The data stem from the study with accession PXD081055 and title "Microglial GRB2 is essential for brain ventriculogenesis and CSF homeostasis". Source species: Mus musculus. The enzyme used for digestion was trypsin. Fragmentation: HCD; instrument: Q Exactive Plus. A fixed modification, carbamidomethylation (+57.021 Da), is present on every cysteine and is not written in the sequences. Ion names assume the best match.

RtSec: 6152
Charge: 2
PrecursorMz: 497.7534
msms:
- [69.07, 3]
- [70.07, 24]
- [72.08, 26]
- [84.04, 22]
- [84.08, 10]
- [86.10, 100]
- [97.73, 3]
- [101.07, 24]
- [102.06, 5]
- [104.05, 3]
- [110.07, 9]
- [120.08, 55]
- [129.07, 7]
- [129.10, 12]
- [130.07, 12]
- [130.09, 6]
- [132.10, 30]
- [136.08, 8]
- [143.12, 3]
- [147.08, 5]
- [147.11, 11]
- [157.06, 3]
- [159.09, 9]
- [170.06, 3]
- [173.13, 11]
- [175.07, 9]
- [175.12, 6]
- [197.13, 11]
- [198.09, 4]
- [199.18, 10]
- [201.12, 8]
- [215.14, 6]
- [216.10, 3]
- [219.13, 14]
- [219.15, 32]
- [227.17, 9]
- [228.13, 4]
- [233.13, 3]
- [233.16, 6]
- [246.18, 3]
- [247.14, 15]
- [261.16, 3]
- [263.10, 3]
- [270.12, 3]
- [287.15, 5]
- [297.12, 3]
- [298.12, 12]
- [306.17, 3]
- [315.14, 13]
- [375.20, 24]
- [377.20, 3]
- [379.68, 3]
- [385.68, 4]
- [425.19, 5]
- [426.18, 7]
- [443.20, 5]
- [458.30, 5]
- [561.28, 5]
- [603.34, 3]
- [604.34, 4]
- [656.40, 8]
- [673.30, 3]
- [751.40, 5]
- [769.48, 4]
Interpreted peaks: y1 +I 132.10 | y2 +S 219.13 | y3 +S 306.17 | b2 +FV 247.14 | b3 +Q 375.20 | b4 +W 561.28 | y2-H2O 201.12 | a2 219.15 | int SS-CO 147.08 | int SS-H2O 157.06 | int SS 175.07 | int QS-H2O 198.09 | int QS 216.10 | int VQ 228.13 | int QW-CO 287.15 | int QW 315.14 | int QWQ 443.20 | imm V 72.08 | imm Q-NH3 84.04 | imm L/I 86.10 | imm Q 101.07 | imm F 120.08 | imm W 159.09
Likeliest peptide: FVQWQSSI [98%]
Molecular formula: C47H67N11O13
Calculated monoisotopic mass: 993.4920 Da
Backbone bonds with an ion: 6 of 7
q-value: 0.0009
Species: Mus musculus
Precursor neutral mass: 993.492 Da
Residues the ladder does not order: F1-V2